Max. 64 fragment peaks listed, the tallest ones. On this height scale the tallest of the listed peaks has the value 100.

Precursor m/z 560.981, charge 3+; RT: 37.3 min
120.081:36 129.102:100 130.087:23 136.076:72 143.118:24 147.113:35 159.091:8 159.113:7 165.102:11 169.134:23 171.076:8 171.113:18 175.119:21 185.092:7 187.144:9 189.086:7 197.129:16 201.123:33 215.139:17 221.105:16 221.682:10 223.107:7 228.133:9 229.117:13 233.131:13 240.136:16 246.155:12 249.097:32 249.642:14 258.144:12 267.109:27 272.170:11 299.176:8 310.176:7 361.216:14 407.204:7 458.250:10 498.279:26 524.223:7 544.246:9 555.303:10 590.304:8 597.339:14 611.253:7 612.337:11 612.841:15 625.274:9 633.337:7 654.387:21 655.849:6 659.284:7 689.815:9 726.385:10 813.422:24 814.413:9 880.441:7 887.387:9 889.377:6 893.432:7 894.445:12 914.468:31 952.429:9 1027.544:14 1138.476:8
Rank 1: KELSPVLTSEVHSVR [confident, 99%]
Modified residues: none
Elemental formula: C73H125N21O24
Intensity explained: 27%
Backbone bonds with an ion: 12 of 14
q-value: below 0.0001
Protein match: Integrator complex subunit 13 (INTS13, Q9NVM9)
Position in protein: 224-238
Protein's organism: Homo sapiens
Measured neutral mass: 1679.921 Da
Order not fixed by the main ion series: K1-E2, S13-V14
Ion assignments: y1 175.119, b2-H2O 240.136, y4^2 249.642, b2 258.144, y5^2 299.176, y3 361.216, b4 458.250, y4 498.279, b5 555.303, y5 597.339, y11^2 612.337, y11^2 M+1 612.841, b6 654.387, y12^2 655.849, y6 726.385, y7 813.422, y8 914.468, y9 1027.544

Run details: Taxon: Homo sapiens. Conditions of this sample: strain: HEK293; material: cell lysate; extract: GFP-Trap affinity pull-down. Protease for the digest: trypsin. How were the spectra acquired? On Q Exactive HF-X, using HCD.